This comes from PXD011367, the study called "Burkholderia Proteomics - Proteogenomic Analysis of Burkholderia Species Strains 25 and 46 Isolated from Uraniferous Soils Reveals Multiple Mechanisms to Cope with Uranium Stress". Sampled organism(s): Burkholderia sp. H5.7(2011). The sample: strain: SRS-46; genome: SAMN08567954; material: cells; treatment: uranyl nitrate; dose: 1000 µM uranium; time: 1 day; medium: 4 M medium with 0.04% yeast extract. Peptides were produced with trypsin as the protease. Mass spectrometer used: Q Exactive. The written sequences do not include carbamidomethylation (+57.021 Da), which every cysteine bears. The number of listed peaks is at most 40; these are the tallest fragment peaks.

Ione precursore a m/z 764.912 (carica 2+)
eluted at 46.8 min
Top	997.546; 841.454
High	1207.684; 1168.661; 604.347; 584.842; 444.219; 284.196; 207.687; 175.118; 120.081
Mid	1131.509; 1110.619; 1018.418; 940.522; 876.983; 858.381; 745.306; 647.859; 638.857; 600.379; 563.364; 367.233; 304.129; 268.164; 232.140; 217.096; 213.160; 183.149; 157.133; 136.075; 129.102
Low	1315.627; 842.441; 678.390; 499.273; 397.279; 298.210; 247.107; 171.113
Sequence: FSSPLGVYDFIKR (prob. 99%)
Formula: C73H109N17O19
Monoisotopic mass: 1527.8086 Da
Intensity explained: 55%
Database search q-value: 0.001
Observed mass: 1527.809 Da
Stretches of unproven order: F1-S2, F10-K12
Assigned peaks:
120.081  imm. F
136.075  imm. Y
171.113  int LG
175.118  y1
217.096  b2-H2O
268.164  int PLG
304.129  b3-H2O
367.233  int PLGV
499.273  y8^2+
563.364  y4
604.347  y10^2+
638.857  y11-H2O^2+
647.859  y11^2+
678.390  y5
841.454  y6
940.522  y7
997.546  y8
1110.619  y9
1207.684  y10